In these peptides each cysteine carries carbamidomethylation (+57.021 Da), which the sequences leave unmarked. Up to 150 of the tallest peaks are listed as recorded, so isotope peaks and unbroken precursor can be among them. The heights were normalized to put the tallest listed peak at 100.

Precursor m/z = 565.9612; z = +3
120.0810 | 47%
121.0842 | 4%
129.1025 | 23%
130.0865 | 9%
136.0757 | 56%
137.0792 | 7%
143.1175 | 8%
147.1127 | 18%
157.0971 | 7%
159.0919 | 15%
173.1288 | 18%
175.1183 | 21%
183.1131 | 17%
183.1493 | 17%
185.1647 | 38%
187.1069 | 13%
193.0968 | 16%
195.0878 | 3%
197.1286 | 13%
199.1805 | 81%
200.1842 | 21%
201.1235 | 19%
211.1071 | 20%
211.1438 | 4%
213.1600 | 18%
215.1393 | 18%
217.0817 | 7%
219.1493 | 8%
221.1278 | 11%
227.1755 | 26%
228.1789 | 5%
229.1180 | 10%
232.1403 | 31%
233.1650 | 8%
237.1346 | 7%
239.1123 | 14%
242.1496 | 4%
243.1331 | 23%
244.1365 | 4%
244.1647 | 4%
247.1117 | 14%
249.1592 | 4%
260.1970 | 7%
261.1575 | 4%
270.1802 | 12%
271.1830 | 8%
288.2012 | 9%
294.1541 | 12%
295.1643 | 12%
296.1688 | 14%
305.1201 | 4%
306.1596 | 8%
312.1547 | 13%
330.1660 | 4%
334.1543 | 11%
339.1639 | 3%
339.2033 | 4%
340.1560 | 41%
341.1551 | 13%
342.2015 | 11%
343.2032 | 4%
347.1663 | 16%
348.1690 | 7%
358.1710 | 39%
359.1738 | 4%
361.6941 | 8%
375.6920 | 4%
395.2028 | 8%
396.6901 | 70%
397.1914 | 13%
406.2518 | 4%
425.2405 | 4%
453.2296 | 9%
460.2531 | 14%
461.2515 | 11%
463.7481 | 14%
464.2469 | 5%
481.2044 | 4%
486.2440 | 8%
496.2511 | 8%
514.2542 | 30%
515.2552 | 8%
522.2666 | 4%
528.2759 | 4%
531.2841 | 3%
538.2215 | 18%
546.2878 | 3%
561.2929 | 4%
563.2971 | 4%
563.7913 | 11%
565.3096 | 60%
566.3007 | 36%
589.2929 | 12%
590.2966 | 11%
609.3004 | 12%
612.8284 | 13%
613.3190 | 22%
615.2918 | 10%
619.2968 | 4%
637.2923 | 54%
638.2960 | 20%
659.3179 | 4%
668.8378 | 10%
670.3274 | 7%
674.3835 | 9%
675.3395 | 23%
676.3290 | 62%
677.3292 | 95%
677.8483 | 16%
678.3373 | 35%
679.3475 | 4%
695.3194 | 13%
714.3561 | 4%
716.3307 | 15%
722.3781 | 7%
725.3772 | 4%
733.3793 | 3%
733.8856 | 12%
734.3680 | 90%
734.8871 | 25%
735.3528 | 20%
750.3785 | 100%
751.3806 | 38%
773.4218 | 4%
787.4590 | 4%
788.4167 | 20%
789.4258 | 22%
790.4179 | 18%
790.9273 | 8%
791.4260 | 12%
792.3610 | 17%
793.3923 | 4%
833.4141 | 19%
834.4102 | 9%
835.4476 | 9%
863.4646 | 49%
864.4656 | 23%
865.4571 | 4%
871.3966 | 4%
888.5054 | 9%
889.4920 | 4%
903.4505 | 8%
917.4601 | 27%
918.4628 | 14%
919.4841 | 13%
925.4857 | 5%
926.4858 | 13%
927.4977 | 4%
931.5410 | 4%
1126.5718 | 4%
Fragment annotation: 358.1710 [y3 +HTT]; 677.3292 [y6 +YGV]; 339.1639 [y6 2+]; 833.4141 [y8 +VG]; 229.1180 [b2 +DL]; 481.2044 [b4 +DH]; 538.2215 [b5 +G]; 637.2923 [b6 +V]; 750.3785 [b7 +L]; 375.6920 [b7 2+]; 863.4646 [b8 +I]; 340.1560 [y3-H2O]; 496.2511 [y5-H2O]; 659.3179 [y6-H2O]; 716.3307 [y7-H2O]; 725.3772 [y14-H2O 2+]; 211.1071 [b2-H2O]; 201.1235 [a2]; 609.3004 [a6]; 722.3781 [a7]; 270.1802 [GVL internal]; 294.1541 [HGV internal]; 395.2028 [GVHT internal]; 136.0757 [immonium Y]; 137.0792 [immonium Y iso1]; 359.1738 [y3 iso1]; 638.2960 [b6 iso1]; 678.3373 [y6 iso1]; 751.3806 [b7 iso1]; 834.4102 [y8 iso1]; 864.4656 [b8 iso1]
ID: DLDHGVLIVGYGVHTT
P(correct): 99%
PTMs: none
Elemental formula: C76H118N20O24
Precursor mass error: -0.6 ppm
Cleavages seen: 8 of 15
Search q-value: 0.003
Protein: Cysteine proteinase (PSYICH_LOCUS10992, A0A9P0D6J4)
Specificity: one end was not made by the enzyme

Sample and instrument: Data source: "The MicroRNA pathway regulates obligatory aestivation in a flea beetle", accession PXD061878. The sample was sourced from Psylliodes chrysocephalus. Recorded for this sample: material: whole body, adult females (pool of 4). Enzymatic digestion was performed using trypsin. Note that the data were acquired on Q Exactive with HCD fragmentation.